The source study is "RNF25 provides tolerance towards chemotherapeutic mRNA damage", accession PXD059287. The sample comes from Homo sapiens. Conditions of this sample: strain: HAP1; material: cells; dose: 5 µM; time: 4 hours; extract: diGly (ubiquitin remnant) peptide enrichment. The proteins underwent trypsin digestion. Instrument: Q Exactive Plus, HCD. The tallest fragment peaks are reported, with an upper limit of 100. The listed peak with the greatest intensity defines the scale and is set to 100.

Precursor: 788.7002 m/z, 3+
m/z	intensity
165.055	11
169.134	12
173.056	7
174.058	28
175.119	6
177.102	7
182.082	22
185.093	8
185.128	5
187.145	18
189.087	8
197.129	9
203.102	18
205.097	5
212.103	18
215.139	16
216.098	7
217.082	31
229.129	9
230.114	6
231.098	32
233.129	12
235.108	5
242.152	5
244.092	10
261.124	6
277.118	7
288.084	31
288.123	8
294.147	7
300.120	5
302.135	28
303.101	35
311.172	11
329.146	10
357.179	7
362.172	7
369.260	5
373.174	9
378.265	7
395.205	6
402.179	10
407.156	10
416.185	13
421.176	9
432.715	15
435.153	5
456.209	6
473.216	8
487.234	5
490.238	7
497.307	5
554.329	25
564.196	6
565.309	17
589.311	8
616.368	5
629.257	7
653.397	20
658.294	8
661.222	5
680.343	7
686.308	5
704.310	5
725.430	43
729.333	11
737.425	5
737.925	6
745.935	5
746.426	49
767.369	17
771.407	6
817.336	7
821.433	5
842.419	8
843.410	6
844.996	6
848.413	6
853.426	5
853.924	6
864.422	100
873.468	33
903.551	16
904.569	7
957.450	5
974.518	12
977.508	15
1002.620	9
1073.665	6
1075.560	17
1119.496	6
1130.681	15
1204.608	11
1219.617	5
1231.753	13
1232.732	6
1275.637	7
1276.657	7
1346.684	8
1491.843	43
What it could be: {"(ac)-MELQDPK(gg)M(ox)NGALPSDAVGYR": "99%"}
Mods: acetylation on the N-terminus, a diglycine remnant of ubiquitin on K7 and oxidation on M8 | Theoretical neutral mass: 2363.0886 Da | Precursor error: -4.1 ppm | Intensity explained: 25% | Backbone bonds with an ion: 12 of 19 | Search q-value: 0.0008 | Species: Homo sapiens | Neutral mass: 2363.079 Da | Stretches of unproven order: Q4-D5, P6-M8, N9-A11, A16-V17, G18-Y19
Matched peaks:
  864.422 y(8)
  303.101 b(2)
  174.058 b(1)
  767.369 y(7)
  565.309 y(5)
  432.715 y(8)(2+)
  977.508 y(9)
  416.185 b(3)
  729.333 int. PK(gg)M(ox)NGA
  658.294 int. PK(gg)M(ox)NG
  357.179 int. LQD
  680.343 y(6)
  175.119 y(1)
  395.205 y(3)
  853.924 y(15)(2+)+i
  242.152 int. GAL
  487.234 int. PK(gg)M(ox)
  1219.617 y(12)
  853.426 y(15)(2+)
  300.120 int. PSD
Probable co-eluting peptide: TEAAETTPMWQALK (2+, m/z 788.89): b(2) 231.098, b(3) 302.135, b(4) 373.174, b(7) 704.310, y(7) 873.468, y(8) 974.518, y(9) 1075.560, y(10) 1204.608, y(11) 1275.637, y(12) 1346.684